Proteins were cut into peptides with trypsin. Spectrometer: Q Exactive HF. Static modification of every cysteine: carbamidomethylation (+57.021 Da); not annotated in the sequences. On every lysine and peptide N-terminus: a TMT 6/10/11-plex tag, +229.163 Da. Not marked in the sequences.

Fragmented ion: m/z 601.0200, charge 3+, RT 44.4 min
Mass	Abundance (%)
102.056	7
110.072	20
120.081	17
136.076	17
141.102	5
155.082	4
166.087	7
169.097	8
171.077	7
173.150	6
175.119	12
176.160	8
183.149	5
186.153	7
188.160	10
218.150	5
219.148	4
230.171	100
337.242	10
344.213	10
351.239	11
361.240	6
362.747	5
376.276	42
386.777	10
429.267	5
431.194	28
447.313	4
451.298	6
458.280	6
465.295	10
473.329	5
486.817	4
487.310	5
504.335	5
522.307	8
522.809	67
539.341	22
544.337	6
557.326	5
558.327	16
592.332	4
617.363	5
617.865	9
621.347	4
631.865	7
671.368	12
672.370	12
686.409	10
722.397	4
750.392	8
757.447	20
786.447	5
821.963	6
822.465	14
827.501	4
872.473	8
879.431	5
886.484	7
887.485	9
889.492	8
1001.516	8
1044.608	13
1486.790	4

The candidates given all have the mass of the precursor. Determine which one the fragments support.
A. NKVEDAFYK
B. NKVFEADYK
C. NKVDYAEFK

Option: A; peptide: NKVEDAFYK. The matched b and y ions number 13 for A, 6 for B and 6 for C.

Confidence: 99%
Ion assignments: 102.056 (imm(E)), 120.081 (imm(F)), 136.076 (imm(Y)), 230.171 (whole tag), 344.213 (b1), 351.239 (b2++), 376.276 (y1), 465.295 (b4++), 522.809 (b5++), 539.341 (y2), 558.327 (b6++), 631.865 (b7++), 686.409 (y3), 757.447 (y4), 872.473 (y5), 1001.516 (y6), 1044.608 (b5)